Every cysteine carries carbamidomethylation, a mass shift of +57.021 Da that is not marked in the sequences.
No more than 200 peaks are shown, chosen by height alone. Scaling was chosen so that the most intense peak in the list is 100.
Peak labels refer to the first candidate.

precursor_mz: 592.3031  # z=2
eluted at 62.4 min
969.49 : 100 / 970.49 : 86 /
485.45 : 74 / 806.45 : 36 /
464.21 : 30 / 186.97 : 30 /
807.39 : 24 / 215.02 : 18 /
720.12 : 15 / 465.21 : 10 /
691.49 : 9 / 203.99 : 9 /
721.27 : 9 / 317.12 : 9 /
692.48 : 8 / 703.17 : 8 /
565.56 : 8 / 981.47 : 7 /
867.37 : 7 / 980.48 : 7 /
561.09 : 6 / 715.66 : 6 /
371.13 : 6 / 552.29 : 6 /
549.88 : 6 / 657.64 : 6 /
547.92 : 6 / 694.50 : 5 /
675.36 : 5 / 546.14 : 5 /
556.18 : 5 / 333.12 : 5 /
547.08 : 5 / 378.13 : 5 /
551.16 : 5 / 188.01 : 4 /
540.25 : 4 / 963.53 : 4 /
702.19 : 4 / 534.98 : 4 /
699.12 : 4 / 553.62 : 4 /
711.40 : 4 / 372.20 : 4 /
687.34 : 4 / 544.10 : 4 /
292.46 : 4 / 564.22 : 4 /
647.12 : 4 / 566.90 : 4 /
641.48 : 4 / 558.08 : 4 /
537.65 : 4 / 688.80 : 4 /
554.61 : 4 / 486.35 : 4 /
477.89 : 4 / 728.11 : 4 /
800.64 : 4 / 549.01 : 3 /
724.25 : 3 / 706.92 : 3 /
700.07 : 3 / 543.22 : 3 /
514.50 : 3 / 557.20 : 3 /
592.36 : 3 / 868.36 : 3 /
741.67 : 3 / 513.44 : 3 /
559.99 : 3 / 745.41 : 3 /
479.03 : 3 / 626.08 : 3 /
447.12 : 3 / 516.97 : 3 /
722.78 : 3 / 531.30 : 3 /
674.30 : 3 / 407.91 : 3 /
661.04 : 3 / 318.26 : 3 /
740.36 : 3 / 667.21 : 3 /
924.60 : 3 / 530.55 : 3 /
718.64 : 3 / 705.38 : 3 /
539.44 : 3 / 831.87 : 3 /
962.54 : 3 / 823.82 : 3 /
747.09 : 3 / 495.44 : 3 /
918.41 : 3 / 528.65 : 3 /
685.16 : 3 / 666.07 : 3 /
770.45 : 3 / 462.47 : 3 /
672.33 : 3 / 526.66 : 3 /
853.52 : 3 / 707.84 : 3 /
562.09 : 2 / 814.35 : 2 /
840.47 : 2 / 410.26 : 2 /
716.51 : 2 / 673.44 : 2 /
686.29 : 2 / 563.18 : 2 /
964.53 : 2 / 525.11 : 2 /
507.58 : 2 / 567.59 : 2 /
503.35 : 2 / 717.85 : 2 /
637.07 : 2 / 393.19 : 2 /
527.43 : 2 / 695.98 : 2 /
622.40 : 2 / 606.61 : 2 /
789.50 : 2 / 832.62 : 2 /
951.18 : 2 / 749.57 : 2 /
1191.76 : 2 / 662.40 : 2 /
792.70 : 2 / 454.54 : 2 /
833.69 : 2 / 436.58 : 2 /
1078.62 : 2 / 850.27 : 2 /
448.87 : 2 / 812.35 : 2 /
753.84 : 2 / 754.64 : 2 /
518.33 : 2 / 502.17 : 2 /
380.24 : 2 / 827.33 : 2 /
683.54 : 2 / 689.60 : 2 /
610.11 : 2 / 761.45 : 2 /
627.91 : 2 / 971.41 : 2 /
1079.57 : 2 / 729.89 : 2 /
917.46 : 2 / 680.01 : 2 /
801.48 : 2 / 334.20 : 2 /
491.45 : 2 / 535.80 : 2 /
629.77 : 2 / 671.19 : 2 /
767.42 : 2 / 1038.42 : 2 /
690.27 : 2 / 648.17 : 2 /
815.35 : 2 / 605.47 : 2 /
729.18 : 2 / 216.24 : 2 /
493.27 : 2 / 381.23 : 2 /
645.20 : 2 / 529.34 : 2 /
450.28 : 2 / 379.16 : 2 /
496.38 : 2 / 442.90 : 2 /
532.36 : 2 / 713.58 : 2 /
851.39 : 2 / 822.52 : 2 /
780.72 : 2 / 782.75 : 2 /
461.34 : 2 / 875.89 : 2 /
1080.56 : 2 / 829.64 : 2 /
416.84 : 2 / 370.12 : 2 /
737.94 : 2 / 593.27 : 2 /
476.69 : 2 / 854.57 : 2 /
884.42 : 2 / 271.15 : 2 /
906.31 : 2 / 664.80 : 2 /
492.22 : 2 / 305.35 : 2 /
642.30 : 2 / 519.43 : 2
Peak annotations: 203.99 y2, 317.12 y3, 464.21 y4, 806.45 y7, 378.13 b3, 720.12 b6, 867.37 b7, 980.48 b8, 186.97 y2-NH3, 703.17 b6-NH3, 379.16 b3 13C, 465.21 y4 13C, 721.27 b6 13C, 807.39 y7 13C, 868.36 b7 13C
Proposed peptide: (+27.99)-YVSNDIFLGK - 75% / YVS(+27.99)NDIFLGK - 15%
Too few site-determining ions to place the modification firmly.
Source protein: Uncharacterized protein (Nfib, Q8C7G6)
Location: 47-56
Species: Mus musculus
Neutral mass: 1182.592 Da

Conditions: The study's record names Mus musculus and Rattus norvegicus. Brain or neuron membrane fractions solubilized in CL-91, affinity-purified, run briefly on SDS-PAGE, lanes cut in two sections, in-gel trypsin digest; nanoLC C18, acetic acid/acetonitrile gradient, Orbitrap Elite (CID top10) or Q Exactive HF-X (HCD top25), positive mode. Sample details: material: brain membrane fraction; treatment: affinity purification with anti-XKR6; method: Orbitrap Elite, CID top10. Protease: trypsin. Fragment tolerance: 0.5 m/z.